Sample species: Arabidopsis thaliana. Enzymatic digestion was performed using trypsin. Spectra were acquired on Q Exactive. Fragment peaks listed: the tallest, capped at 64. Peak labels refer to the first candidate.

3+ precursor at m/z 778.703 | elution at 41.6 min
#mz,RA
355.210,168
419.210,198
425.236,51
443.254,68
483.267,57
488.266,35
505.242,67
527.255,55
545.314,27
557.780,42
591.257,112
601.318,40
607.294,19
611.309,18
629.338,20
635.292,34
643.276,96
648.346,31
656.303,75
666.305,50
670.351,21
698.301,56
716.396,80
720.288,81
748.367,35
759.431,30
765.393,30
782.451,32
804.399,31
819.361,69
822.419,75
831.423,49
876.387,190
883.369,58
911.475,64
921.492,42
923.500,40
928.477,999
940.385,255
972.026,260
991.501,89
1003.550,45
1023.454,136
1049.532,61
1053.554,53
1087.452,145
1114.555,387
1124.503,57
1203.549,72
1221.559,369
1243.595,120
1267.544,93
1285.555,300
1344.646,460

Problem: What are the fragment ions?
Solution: 419.21 is y3 +PM[Oxidation]R, 591.26 is y5 +GD, 720.29 is y6 +E, 883.37 is y7 +Y, 940.39 is y8 +G, 1087.45 is y9 +F, 1285.56 is y11 +PT, 643.28 is y11^2, 505.24 is b5, 765.39 is b7 +FI, 822.42 is b8 +G, 921.49 is b9 +V, 1049.53 is b10 +Q, 355.21 is y3-64, 527.26 is y5-64, 656.30 is y6-64, 819.36 is y7-64, 876.39 is y8-64, 1023.45 is y9-64, 1124.50 is y10-64, 1221.56 is y11-64, 1267.54 is y11-18, 698.30 is y12-18^2, 635.29 is b6-17, 748.37 is b7-17, 804.40 is b8-18

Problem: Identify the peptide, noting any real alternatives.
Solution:
* AYGNVFIGVQPTFGYEGDPM[Oxidation]R - confident

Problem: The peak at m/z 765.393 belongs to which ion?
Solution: The ion b7 gives the peak at m/z 765.393; it corresponds to the first 7 residues (AYGNVFI), charge 1+.

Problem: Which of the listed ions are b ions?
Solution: b5, b7, b8, b9 and b10.

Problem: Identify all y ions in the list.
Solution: y3, y5, y6, y7, y8, y9 and y11.